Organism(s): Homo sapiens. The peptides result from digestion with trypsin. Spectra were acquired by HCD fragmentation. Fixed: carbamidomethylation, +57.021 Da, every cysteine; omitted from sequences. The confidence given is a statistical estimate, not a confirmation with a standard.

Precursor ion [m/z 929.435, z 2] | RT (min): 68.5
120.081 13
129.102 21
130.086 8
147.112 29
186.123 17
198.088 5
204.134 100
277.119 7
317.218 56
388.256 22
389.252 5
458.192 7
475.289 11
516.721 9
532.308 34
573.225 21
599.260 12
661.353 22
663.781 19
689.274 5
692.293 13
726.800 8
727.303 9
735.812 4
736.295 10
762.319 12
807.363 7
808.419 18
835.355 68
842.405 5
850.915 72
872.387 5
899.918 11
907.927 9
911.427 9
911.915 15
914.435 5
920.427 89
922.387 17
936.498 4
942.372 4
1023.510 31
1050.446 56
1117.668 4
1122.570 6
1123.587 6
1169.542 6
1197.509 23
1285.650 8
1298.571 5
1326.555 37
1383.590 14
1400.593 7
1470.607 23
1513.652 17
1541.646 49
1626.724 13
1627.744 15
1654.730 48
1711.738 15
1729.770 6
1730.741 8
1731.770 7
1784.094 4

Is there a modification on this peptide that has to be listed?
Yes. Modification(s): acetylation on the N-terminus.

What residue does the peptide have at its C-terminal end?
It is lysine (K).

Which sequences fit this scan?
* (ac)-DSGRDYVSQFEGSALGK, high

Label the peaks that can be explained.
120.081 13 imm F
129.102 21 y1-H2O
130.086 8 y1-NH3
147.112 29 y1
186.123 17 y2-H2O
198.088 5 unassigned
204.134 100 y2
277.119 7 int(FE)
317.218 56 y3
388.256 22 y4
389.252 5 unassigned
458.192 7 unassigned
475.289 11 y5
516.721 9 b9-H2O^2+
532.308 34 y6
573.225 21 b5
599.260 12 b10^2+
661.353 22 y7
663.781 19 b11^2+
689.274 5 unassigned
692.293 13 b12^2+
726.800 8 b13-H2O^2+
727.303 9 b13-H2O^2+ M+1
735.812 4 b13^2+
736.295 10 b6
762.319 12 b14-H2O^2+
807.363 7 a7
808.419 18 y8
835.355 68 b7
842.405 5 y16-NH3^2+
850.915 72 y16^2+
872.387 5 unassigned
899.918 11 unassigned
907.927 9 unassigned
911.427 9 unassigned
911.915 15 unassigned
914.435 5 unassigned
920.427 89 precursor-H2O^2+
922.387 17 b8
936.498 4 unassigned
942.372 4 unassigned
1023.510 31 y10
1050.446 56 b9
1117.668 4 unassigned
1122.570 6 y11
1123.587 6 unassigned
1169.542 6 unassigned
1197.509 23 b10
1285.650 8 y12
1298.571 5 unassigned
1326.555 37 b11
1383.590 14 b12
1400.593 7 unassigned
1470.607 23 b13
1513.652 17 a14
1541.646 49 b14
1626.724 13 unassigned
1627.744 15 unassigned
1654.730 48 b15
1711.738 15 b16
1729.770 6 unassigned
1730.741 8 unassigned
1731.770 7 unassigned
1784.094 4 unassigned